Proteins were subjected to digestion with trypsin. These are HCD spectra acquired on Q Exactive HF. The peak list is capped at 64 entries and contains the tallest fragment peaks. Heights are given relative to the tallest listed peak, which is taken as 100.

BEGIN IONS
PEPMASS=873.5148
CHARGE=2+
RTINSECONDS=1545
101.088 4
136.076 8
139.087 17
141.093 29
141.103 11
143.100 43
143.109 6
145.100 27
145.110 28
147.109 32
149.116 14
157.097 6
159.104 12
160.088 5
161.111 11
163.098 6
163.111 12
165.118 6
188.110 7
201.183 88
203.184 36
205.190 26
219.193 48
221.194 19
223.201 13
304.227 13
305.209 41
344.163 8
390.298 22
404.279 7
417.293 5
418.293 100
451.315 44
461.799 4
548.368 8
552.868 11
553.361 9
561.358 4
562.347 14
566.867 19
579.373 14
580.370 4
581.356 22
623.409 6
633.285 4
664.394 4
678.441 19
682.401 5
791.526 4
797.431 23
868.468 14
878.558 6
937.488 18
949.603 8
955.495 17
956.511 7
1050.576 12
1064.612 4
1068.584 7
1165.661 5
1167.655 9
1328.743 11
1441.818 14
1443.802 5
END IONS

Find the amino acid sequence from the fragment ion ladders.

The precursor at m/z 873.5148 with charge 2+ has a neutral mass of 1745.015 Da.

The y-ion series, read from the C-terminus, with a start of 19.018 (water plus a proton):
y1 451.315: +432.297 = K(+304.21)
y2 579.373: +128.058 = Q
y3 678.441: +99.068 = V
y4 791.526: +113.085 = L/I
y5 878.558: +87.032 = S
y6 949.603: +71.045 = A
y7 1064.612: +115.009 = D
y8 1165.661: +101.049 = T
y9 1328.743: +163.082 = Y
Gap between the last y ion and the whole peptide (MH+): 417.28 = L/I with the terminal +304.21

With a proton (1.007) as the starting point, the b ladder from the N-terminus reads:
b1 418.293: +417.286 = L/I with the terminal +304.21
b2 581.356: +163.063 = Y
b3 682.401: +101.045 = T
b4 797.431: +115.030 = D
b5 868.468: +71.037 = A
b6 955.495: +87.027 = S
b7 1068.584: +113.089 = L/I
b8 1167.655: +99.071 = V
Subtract the last b ion from the whole peptide (MH+, less water): 560.36 = possibly K(+304.21) + Q (order not shown)

matched_peptide = [iTRAQ8plex]-IYTDASIVQK[iTRAQ8plex]; calculated_mass = 1745.018 Da. The steps do not tell L from I, so the letters chosen there are not shown by the ladders.

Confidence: 99%
Labelled peaks: {"y1": 451.315, "y2": 579.373, "y3": 678.441, "y4": 791.526, "y5": 878.558, "y6": 949.603, "y7": 1064.612, "y8": 1165.661, "y9": 1328.743, "b1": 418.293, "b2": 581.356, "b3": 682.401, "b4": 797.431, "b5": 868.468, "b6": 955.495, "b7": 1068.584, "b8": 1167.655, "y2-NH3": 562.347, "b3-H2O": 664.394, "b6-H2O": 937.488, "b7-H2O": 1050.576, "a1": 390.298, "a2": 553.361, "Imm-Y": 136.076, "cleaved tag": 305.209}